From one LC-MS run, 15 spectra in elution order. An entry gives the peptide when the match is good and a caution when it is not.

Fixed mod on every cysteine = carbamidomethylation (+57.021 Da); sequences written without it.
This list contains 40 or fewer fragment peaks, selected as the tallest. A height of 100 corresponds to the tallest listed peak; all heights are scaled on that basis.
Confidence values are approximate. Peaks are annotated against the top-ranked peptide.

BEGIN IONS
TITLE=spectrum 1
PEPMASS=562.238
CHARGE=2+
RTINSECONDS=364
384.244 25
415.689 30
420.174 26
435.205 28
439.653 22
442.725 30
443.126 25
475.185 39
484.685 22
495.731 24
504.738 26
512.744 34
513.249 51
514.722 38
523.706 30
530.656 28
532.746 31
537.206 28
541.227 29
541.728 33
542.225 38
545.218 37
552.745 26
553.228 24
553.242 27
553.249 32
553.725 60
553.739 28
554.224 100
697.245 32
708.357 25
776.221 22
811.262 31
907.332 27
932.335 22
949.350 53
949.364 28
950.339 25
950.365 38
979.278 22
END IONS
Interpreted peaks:
ion	m/z
y5+	811.262
b6+	949.350
b6++	475.185
y3-H2O+	435.205
y6-NH3+	950.339
b6-NH3+	932.335
parent-H3PO4++	513.249
parent-H2O++	553.228
parent-NH3++	553.725
Proposed peptide: RRDY(+79.97)YDR
Confidence in the match: 65%
Other candidates: RRDYY(+79.97)DR (20%); other (15%)

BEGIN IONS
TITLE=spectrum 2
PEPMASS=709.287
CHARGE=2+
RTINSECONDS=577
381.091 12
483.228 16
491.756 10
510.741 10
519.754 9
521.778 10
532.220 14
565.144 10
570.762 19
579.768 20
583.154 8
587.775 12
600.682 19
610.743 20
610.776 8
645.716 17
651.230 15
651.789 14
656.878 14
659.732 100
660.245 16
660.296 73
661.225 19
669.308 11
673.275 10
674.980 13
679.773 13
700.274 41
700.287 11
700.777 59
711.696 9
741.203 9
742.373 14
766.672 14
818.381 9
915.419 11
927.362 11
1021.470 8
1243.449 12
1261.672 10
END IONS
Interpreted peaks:
ion	m/z
y9++	587.775
b2+	381.091
b4+	583.154
b9+	1243.449
y6-NH3+	818.381
b4-H2O+	565.144
parent-H3PO4++	660.296
parent-H2O++	700.287
parent-NH3++	700.777
Proposed peptide: Y(+79.97)HSDFNRQDR
Confidence in the match: 90%

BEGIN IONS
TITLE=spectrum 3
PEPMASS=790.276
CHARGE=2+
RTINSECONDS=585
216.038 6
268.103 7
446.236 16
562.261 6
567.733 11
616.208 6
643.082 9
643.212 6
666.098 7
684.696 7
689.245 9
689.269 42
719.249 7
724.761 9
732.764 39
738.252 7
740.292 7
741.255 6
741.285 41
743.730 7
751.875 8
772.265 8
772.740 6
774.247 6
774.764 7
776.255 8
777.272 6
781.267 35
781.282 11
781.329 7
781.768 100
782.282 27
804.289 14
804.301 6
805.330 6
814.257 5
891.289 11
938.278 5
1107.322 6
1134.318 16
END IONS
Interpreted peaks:
ion	m/z
y4+	446.236
y5+	689.269
y6+	804.289
y9++	567.733
y10++	689.245
y11++	732.764
b6+	776.255
b7+	891.289
b8+	1134.318
parent-H3PO4++	741.285
parent-H2O++	781.267
parent-NH3++	781.768
Proposed peptide: DSY(+79.97)SSRDY(+79.97)PSSR
Confidence in the match: 95%

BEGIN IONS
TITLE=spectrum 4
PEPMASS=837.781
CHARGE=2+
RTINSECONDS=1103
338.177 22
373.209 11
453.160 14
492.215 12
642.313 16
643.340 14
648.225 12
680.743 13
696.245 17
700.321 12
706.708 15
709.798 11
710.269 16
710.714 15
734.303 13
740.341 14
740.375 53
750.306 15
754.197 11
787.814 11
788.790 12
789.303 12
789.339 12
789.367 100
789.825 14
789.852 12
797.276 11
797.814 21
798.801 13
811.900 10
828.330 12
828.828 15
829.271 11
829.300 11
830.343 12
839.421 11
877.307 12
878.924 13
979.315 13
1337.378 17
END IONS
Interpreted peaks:
ion	m/z
y2+	338.177
y4+	696.245
b4+	492.215
b7+	979.315
b9+	1337.378
parent-H3PO4++	788.790
parent-NH3++	829.271
Proposed peptide: GYDRY(+79.97)EDY(+79.97)DYR
Confidence in the match: 85%
Other candidates: other (15%)

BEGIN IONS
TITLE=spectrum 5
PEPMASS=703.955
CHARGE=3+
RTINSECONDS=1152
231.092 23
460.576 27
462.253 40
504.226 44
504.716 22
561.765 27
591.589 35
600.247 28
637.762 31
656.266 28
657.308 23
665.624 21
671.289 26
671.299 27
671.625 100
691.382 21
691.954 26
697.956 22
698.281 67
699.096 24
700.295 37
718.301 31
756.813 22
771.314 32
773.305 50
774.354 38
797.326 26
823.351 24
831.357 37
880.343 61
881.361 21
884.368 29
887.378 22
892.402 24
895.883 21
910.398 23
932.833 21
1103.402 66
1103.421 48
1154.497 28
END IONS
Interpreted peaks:
ion	m/z
y4+	462.253
y9+	1103.421
y17+++	656.266
b5+	600.247
b7+	771.314
b9++	504.226
b16++	932.833
b13-H3PO4++	718.301
parent-H3PO4+++	671.289
parent-H2O+++	697.956
parent-NH3+++	698.281
Proposed peptide: (+42.01)-TTSHMNGHVTEES(+79.97)DSEVK
Confidence in the match: 85%
Other candidates: other (15%)

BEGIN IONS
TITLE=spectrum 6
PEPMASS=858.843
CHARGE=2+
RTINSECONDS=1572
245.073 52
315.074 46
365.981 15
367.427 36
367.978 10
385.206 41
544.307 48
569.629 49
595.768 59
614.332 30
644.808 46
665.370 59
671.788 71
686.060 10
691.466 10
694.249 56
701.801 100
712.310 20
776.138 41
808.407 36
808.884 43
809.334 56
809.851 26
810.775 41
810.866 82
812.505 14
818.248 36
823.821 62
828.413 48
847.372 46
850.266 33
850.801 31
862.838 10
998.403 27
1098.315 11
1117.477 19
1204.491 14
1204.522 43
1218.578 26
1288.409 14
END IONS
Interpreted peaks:
ion	m/z
y5+	544.307
y9+	1117.477
y10+	1204.491
y12++	701.801
b2+	315.074
parent-H3PO4++	809.851
Proposed peptide: AY(+79.97)PTSVCFS(+79.97)PDGKK
Confidence in the match: 90%

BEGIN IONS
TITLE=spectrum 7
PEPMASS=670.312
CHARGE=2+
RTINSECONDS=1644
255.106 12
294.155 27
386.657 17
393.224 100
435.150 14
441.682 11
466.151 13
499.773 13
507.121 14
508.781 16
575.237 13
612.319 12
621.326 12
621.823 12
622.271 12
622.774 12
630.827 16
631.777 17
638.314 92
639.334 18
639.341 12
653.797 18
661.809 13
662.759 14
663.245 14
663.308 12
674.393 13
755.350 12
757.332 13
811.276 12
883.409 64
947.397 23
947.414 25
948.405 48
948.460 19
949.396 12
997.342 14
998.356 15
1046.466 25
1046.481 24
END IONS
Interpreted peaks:
ion	m/z
y7+	947.414
y8+	1046.481
b3+	294.155
b4+	393.224
b7+	674.393
y7-CH4SO+	883.409
parent-H3PO4++	621.326
parent-CH4SO++	638.314
parent-NH3++	661.809
parent-H3PO4++ M+1	621.823
Proposed peptide: HGVVPLATY(+79.97)M(+15.99)R
Confidence in the match: 85%
Other candidates: other (15%)

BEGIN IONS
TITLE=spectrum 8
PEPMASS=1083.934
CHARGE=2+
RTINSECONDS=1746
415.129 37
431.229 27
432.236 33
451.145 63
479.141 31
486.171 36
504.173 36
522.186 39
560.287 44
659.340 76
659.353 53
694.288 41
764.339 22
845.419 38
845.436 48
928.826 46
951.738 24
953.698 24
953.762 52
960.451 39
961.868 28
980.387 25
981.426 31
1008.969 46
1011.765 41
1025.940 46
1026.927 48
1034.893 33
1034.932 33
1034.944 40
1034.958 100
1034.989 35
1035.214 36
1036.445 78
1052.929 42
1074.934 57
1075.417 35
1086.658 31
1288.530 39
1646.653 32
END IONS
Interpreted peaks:
ion	m/z
y3+	431.229
y4+	560.287
y5+	659.353
y7+	845.419
y8+	960.451
b5+	522.186
b5-H2O+	504.173
b7-H2O+	764.339
b9-H3PO4+	980.387
parent-H3PO4++	1034.944
parent-H2O++	1074.934
parent-NH3++	1075.417
Proposed peptide: ASM(+15.99)SEFLES(+79.97)EDGEVEQQR
Confidence in the match: 70%
Other candidates: ASM(+15.99)S(+79.97)EFLESEDGEVEQQR (15%); AS(+79.97)M(+15.99)SEFLESEDGEVEQQR (5%)

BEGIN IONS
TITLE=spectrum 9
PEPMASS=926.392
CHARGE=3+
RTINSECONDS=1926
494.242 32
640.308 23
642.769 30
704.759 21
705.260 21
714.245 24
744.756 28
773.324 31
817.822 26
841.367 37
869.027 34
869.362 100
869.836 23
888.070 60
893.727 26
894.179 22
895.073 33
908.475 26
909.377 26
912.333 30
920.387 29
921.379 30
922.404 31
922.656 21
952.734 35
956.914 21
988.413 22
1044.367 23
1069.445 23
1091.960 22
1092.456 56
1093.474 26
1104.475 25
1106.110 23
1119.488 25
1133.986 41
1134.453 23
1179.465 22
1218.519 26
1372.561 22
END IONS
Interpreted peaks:
ion	m/z
y18++	1069.445
y22+++	869.027
b12++	642.769
b14++	773.324
b19++	1091.960
b22-H3PO4++	1218.519
parent-H3PO4+++	893.727
parent-H2O+++	920.387
y22+++ M+1	869.362
b19++ M+1	1092.456
Proposed peptide: TAHNSEADLEESFNEHELEPSS(+79.97)PK
Confidence in the match: 65%
Other candidates: TAHNSEADLEESFNEHELEPS(+79.97)SPK (25%)

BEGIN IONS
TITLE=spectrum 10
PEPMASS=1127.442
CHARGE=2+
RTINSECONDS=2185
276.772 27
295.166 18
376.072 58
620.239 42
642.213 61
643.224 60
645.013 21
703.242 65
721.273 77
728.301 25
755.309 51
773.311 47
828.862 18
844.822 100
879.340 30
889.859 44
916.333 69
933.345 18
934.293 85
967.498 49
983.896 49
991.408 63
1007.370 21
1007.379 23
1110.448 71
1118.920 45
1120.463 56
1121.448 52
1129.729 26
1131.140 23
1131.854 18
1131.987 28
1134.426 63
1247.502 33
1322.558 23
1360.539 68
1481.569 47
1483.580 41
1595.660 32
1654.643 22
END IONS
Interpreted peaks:
ion	m/z
y8+	1007.379
y9+	1120.463
y12+	1481.569
b6+	773.311
b7+	933.345
b9+	1134.426
b10+	1247.502
y5-NH3+	703.242
b5-H2O+	642.213
b6-H2O+	755.309
parent-NH3++	1118.920
Proposed peptide: Y(+79.97)SESLLCSNLESATY(+79.97)SNR
Confidence in the match: 20%
Other candidates: Y(+79.97)SESLLCSNLESATYS(+79.97)NR (20%); Y(+79.97)SESLLCSNLES(+79.97)ATYSNR (10%); Y(+79.97)SESLLCSNLESAT(+79.97)YSNR (5%); other (45%)

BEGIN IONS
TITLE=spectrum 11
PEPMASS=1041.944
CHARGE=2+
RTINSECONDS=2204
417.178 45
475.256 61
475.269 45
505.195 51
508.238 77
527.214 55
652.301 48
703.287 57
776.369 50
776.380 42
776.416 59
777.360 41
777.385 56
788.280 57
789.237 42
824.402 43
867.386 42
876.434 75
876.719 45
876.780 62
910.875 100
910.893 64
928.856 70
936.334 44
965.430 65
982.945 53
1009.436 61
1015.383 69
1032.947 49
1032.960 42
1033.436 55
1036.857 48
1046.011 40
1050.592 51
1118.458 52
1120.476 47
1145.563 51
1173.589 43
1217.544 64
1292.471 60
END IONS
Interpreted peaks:
ion	m/z
y4+	475.256
y6+	776.369
y8+	1118.458
y9+	1217.544
y16++	910.875
b5+	508.238
b10+	965.430
parent-H2O++	1032.947
parent-NH3++	1033.436
Proposed peptide: VYASSGDGEVY(+79.97)VWDVNSR
Confidence in the match: 90%

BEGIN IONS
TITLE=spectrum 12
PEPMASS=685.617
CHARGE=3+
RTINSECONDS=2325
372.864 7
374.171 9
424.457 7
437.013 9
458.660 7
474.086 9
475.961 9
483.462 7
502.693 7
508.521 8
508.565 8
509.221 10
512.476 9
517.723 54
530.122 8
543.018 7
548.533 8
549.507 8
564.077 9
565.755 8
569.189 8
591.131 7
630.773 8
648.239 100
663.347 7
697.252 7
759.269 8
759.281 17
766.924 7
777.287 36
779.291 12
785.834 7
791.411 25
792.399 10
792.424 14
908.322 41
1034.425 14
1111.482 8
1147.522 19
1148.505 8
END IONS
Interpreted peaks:
ion	m/z
y5+	648.239
y6+	777.287
y7+	908.322
b6+	663.347
b7+	791.411
b8+	1034.425
b8++	517.723
b9+	1147.522
y6-H2O+	759.269
y8-NH3++	502.693
b9-NH3++	565.755
b10-H2O++	630.773
Proposed peptide: HPVSLEQY(+79.97)LMEGSY(+79.97)NK
Confidence in the match: 90%

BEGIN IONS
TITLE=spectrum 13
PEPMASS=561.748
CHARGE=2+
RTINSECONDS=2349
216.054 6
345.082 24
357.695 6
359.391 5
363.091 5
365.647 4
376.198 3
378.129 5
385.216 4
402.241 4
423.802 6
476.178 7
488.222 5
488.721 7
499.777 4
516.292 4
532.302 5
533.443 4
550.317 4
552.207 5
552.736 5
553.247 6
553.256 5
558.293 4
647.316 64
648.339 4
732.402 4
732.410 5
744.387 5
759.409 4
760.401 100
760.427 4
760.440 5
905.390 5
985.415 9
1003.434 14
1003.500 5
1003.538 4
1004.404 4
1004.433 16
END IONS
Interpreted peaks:
ion	m/z
y2+	363.091
y3+	476.178
b3+	385.216
b5+	647.316
b6+	760.401
b7+	1003.434
y2-H2O+	345.082
b7-H2O+	985.415
a6+	732.402
parent-H2O++	552.736
int DFD	378.129
Proposed peptide: RIDFDLY(+79.97)T
Confidence in the match: 99%

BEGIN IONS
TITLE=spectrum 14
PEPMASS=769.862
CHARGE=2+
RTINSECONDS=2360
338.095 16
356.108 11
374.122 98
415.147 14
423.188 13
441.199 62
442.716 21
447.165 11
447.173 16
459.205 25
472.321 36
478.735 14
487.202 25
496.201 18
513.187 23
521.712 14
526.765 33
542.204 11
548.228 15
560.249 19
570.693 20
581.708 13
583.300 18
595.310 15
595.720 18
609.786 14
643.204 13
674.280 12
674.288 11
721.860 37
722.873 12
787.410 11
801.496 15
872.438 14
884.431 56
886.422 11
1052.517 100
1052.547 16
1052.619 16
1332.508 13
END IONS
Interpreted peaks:
ion	m/z
y3+	447.165
y4+	560.249
y5+	674.288
y7+	884.431
y7++	442.716
y9+	1052.517
y9++	526.765
y10++	583.300
b3+	374.122
b4+	487.202
b3-H2O+	356.108
Proposed peptide: EEDIPAPLNLY(+79.97)GK
Confidence in the match: 99%

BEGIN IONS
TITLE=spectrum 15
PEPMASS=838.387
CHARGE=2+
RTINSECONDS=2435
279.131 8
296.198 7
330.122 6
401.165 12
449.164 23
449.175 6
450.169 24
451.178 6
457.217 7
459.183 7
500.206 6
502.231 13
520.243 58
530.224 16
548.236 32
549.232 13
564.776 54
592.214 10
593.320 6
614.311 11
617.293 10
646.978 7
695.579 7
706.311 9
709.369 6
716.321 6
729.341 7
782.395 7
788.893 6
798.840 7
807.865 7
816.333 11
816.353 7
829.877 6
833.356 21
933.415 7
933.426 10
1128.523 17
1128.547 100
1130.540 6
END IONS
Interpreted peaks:
ion	m/z
y4+	592.214
y6+	833.356
y9+	1128.547
y9++	564.776
y10++	614.311
y12++	729.341
b4+	449.164
b5+	548.236
y6-NH3+	816.333
b5-H2O+	530.224
a5+	520.243
parent-NH3++	829.877
int VPV	296.198
Proposed peptide: AFDDVPVVQIY(+79.97)SSR
Confidence in the match: 75%
Other candidates: AFDDVPVVQIYSS(+79.97)R (10%); AFDDVPVVQIYS(+79.97)SR (5%)

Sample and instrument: Biological source: Homo sapiens. Conditions of this sample: strain: HEK293T; material: cell lysate; extract: TiO2 phosphopeptide enrichment. Digestion of the proteins employed trypsin.